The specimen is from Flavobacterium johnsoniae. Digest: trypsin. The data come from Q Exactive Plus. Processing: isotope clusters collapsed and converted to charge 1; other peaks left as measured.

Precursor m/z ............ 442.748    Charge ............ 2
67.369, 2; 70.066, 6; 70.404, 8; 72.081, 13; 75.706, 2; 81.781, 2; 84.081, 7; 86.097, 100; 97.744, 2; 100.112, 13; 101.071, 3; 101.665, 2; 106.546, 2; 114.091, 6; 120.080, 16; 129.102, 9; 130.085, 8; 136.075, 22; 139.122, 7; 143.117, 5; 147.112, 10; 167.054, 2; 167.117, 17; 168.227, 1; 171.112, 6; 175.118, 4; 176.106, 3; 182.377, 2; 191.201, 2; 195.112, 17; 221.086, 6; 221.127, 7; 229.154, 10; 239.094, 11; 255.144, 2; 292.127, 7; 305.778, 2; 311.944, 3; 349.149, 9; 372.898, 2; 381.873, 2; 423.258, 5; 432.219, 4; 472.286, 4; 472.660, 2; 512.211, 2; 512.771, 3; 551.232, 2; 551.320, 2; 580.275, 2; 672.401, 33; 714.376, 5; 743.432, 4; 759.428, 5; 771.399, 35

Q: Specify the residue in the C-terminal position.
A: Lysine, K.

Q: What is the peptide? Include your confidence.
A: LGYQYLK [high]

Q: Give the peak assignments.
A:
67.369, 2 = unassigned; 70.066, 6 = unassigned; 70.404, 8 = unassigned; 72.081, 13 = unassigned; 75.706, 2 = unassigned; 81.781, 2 = unassigned; 84.081, 7 = imm. K-NH3; 86.097, 100 = imm. L/I; 97.744, 2 = unassigned; 100.112, 13 = unassigned; 101.071, 3 = imm. Q; 101.665, 2 = unassigned; 106.546, 2 = unassigned; 114.091, 6 = unassigned; 120.080, 16 = unassigned; 129.102, 9 = y1-H2O+; 130.085, 8 = y1-NH3+; 136.075, 22 = imm. Y; 139.122, 7 = unassigned; 143.117, 5 = a2+; 147.112, 10 = y1+; 167.054, 2 = unassigned; 167.117, 17 = unassigned; 168.227, 1 = unassigned; 171.112, 6 = b2+; 175.118, 4 = unassigned; 176.106, 3 = unassigned; 182.377, 2 = unassigned; 191.201, 2 = unassigned; 195.112, 17 = unassigned; 221.086, 6 = unassigned; 221.127, 7 = unassigned; 229.154, 10 = unassigned; 239.094, 11 = unassigned; 255.144, 2 = unassigned; 292.127, 7 = internal YQ; 305.778, 2 = unassigned; 311.944, 3 = unassigned; 349.149, 9 = internal GYQ; 372.898, 2 = unassigned; 381.873, 2 = unassigned; 423.258, 5 = y3+; 432.219, 4 = unassigned; 472.286, 4 = unassigned; 472.660, 2 = unassigned; 512.211, 2 = internal GYQY; 512.771, 3 = unassigned; 551.232, 2 = unassigned; 551.320, 2 = y4+; 580.275, 2 = unassigned; 672.401, 33 = unassigned; 714.376, 5 = y5+; 743.432, 4 = unassigned; 759.428, 5 = unassigned; 771.399, 35 = y6+